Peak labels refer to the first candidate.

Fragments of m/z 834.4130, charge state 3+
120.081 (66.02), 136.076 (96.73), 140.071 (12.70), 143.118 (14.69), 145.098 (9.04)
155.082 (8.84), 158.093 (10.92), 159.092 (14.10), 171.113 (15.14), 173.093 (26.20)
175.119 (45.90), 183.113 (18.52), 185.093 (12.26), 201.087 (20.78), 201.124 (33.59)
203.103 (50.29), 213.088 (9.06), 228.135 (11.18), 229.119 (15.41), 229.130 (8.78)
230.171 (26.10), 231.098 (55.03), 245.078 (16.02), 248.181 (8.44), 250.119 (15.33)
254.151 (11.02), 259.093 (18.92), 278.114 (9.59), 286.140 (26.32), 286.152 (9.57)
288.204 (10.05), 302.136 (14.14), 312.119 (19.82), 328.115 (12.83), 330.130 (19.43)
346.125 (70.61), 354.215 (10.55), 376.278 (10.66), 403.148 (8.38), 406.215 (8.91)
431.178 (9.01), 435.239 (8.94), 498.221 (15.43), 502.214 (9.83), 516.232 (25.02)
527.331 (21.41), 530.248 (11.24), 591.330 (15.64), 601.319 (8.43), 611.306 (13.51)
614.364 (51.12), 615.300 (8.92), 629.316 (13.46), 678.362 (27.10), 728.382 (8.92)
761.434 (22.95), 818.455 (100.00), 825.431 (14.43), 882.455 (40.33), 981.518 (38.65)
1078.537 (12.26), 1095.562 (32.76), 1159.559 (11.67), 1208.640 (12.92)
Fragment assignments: 175.12 y1 +R, 288.20 y2 +L, 435.24 y3 +M(ox), 591.33 y5 +GV, 678.36 y6 +S, 825.43 y7 +F, 882.46 y8 +G, 1159.56 y10 +NY, 231.10 b2 +TE, 346.13 b3 +D, 516.23 b5 +IG, 629.32 b6 +I, 728.38 b7 +V, 158.09 y1-NH3, 527.33 y5-CH4SO, 614.36 y6-CH4SO, 761.43 y7-CH4SO, 818.46 y8-CH4SO, 981.52 y9-CH4SO, 1095.56 y10-CH4SO, 1208.64 y11-CH4SO, 213.09 b2-H2O, 328.12 b3-H2O, 498.22 b5-H2O, 611.31 b6-H2O, 203.10 a2, 601.32 a6, 143.12 IG-CO internal, 145.10 TA-CO internal, 155.08 TA-H2O internal, 171.11 IG internal, 173.09 TA internal, 183.11 VT-H2O internal, 201.09 AE internal, 201.12 VT internal, 228.14 LN internal, 229.12 DI internal, 245.08 ED internal, 250.12 NY-CO internal, 259.09 EE internal, 278.11 NY internal, 286.14 DIG internal, 302.14 TAE internal, 312.12 AEE-H2O internal, 330.13 AEE internal, 431.18 TAEE internal, 120.08 immonium F, 136.08 immonium Y
Putative peptide: TEDIGIVTAEEALNYGFSGVM(ox)LR
Conf.: 99%
Intensity explained: 87% | Cleavages seen: 13 of 22 | From protein: Complex I-49kD (ND-49, Q9V4E0) | Precursor neutral mass: 2500.217 Da | Stretches of unproven order: T1-E2, I4-G5, T8-L13, N14-Y15, G19-V20

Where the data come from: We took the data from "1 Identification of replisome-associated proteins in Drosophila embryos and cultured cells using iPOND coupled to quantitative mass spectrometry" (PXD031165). The sample was sourced from Drosophila melanogaster. Experimental condition: extract: iPOND streptavidin pull-down of EdU-labelled nascent chromatin; multiplexed conditions: EdU pulse and thymidine chase replicates. Digestion was done with trypsin. The method of fragmentation was HCD.